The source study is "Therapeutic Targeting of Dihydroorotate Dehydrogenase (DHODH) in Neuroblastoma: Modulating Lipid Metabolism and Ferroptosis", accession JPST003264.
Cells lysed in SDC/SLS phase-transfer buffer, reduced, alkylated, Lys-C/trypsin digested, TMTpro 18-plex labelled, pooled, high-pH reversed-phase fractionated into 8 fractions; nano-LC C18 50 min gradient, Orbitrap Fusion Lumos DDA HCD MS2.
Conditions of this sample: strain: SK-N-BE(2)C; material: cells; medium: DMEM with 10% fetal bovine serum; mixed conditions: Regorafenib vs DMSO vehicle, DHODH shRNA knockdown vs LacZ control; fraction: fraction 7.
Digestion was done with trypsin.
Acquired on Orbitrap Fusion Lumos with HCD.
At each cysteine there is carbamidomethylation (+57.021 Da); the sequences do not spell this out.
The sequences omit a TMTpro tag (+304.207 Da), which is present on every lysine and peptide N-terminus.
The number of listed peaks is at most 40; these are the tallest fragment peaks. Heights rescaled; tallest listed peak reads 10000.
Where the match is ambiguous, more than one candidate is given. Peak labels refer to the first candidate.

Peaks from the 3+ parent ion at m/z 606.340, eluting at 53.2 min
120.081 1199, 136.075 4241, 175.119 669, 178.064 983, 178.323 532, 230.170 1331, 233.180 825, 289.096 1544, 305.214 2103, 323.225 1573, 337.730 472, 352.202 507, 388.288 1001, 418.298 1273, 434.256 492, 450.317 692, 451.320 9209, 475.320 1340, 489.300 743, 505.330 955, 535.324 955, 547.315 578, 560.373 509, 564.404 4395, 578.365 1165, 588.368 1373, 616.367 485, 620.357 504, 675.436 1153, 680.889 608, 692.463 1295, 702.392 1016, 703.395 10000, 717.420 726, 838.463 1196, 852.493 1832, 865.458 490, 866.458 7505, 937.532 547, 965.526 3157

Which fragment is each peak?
{"451.320": "y1", "564.404": "y2", "692.463": "y3", "852.493": "y4", "489.300": "b2", "588.368": "b3", "703.395": "b4", "866.458": "b5", "965.526": "b6", "675.436": "y3-NH3", "560.373": "a3", "838.463": "a5", "937.532": "a6", "289.096": "internal-CQ", "136.075": "imm(Y)", "305.214": "intact tag"}

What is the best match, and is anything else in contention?
PSVDYVCQLK [confident]

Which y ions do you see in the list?
y1, y2, y3 and y4.